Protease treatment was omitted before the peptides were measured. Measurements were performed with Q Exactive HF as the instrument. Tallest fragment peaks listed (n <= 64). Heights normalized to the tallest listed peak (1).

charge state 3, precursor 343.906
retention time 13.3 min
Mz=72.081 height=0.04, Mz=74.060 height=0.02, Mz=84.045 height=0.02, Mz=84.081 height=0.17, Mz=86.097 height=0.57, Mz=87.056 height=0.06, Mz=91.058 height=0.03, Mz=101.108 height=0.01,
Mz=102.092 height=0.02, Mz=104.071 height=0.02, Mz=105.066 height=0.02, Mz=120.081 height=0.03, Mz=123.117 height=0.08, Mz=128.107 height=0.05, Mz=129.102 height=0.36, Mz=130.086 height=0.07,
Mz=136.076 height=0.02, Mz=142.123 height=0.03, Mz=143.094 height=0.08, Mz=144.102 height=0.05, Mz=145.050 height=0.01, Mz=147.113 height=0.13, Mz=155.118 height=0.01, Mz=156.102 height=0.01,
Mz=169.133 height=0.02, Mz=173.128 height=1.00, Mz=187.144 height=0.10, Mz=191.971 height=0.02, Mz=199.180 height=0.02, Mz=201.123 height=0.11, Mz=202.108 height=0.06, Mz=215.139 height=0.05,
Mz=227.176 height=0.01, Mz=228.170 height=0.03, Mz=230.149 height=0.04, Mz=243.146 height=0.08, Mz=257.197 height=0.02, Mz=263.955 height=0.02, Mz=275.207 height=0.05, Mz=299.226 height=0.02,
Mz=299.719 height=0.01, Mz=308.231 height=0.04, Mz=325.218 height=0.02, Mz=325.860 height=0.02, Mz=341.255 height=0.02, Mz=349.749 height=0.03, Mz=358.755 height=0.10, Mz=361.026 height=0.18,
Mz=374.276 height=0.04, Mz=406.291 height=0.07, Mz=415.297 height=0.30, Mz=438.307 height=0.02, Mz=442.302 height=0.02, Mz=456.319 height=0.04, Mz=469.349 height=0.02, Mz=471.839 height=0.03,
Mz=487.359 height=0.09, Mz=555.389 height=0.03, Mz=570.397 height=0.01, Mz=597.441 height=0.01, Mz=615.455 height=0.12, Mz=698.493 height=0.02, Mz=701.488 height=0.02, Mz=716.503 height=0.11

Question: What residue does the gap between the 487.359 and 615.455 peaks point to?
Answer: The step is 128.096; lysine (K) has residue mass 128.095 and matches it.

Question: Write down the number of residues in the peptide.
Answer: The peptide is 9 residues long.

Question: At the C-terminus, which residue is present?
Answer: Lysine [K].

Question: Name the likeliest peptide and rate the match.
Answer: SILTKLVKK
Confidence: 0.99

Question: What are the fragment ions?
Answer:
| m/z | ion |
|---|---|
| 72.081 | immonium V |
| 74.060 | y1 2+ |
| 84.081 | immonium K-NH3 |
| 86.097 | immonium L/I |
| 101.108 | immonium K |
| 129.102 | y1-H2O |
| 130.086 | y1-NH3 |
| 147.113 | y1 |
| 173.128 | a2 |
| 187.144 | internal-LT-CO |
| 199.180 | internal-IL-CO |
| 201.123 | b2 |
| 215.139 | internal-LT |
| 227.176 | internal-IL |
| 228.170 | internal-VK |
| 230.149 | internal-TK |
| 257.197 | y2-H2O |
| 275.207 | y2 |
| 299.719 | y5-NH3 2+ |
| 308.231 | y5 2+ |
| 341.255 | internal-KLV |
| 349.749 | y6-H2O 2+ |
| 358.755 | y6 2+ |
| 374.276 | y3 |
| 406.291 | y7-H2O 2+ |
| 415.297 | y7 2+ |
| 442.302 | b8 2+ |
| 456.319 | internal-ILTK |
| 469.349 | y4-H2O |
| 471.839 | y8 2+ |
| 487.359 | y4 |
| 615.455 | y5 |
| 698.493 | y6-H2O |
| 716.503 | y6 |

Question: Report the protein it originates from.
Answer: Ubiquitin carboxyl-terminal hydrolase 24 (USP24, Q9UPU5), residues 2093 to 2101.

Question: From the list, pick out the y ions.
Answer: y1, y2, y3, y4, y5, y6, y7 and y8.

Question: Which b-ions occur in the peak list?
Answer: b2 and b8.